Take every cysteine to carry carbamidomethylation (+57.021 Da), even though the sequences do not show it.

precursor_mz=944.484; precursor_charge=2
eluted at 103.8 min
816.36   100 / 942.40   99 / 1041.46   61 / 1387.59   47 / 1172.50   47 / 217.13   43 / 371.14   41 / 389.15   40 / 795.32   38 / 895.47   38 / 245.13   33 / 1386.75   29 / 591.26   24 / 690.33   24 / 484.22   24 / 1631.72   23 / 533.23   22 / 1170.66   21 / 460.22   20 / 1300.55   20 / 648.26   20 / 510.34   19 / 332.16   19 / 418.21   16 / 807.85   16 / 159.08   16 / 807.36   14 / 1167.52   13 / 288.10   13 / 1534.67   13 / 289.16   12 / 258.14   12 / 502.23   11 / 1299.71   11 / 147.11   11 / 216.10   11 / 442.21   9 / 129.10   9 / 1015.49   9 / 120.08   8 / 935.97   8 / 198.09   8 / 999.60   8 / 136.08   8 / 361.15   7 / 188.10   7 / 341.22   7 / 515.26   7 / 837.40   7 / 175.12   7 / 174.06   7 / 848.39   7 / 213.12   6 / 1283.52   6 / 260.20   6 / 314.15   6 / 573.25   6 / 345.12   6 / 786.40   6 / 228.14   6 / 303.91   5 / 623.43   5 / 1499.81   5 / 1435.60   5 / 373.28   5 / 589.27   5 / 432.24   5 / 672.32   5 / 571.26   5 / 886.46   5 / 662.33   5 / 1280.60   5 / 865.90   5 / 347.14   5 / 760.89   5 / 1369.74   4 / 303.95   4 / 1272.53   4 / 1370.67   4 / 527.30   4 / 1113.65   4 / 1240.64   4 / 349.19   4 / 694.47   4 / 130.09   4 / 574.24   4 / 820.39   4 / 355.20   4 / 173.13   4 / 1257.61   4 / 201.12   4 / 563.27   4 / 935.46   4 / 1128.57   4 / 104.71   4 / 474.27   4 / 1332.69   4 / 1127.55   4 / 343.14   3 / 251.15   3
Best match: (+42.01)-MNTLSEGNGTFAIHLLK, probability 0.99
Cleavages seen: 14 of 16
From protein: Leukocyte elastase inhibitor (Serpinb9, O08797)
Protein positions: 1-17
Species: Mus musculus
Observed mass: 1886.953 Da
Assigned peaks:
120.08,immonium F
129.10,y1-H2O
130.09,y1-NH3
147.11,y1
174.06,b1
260.20,y2
288.10,b2
361.15,a3
371.14,b3-H2O
373.28,y3
389.15,b3
484.22,b4-H2O
502.23,b4
510.34,y4
571.26,b5-H2O
589.27,b5
623.43,y5
694.47,y6
935.46,p-H2O++
935.97,p-NH3++
999.60,y9
1113.65,y10
1170.66,y11
1299.71,y12
1386.75,y13
1499.81,y14

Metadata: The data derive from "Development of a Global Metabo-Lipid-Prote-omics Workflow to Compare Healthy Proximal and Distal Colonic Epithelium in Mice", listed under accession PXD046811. The sample under study is from Mus musculus. The sample: genotype: wild type; health: healthy. The peptides come from proteins digested with trypsin. Instrument = Q Exactive HF-X; fragmentation = HCD.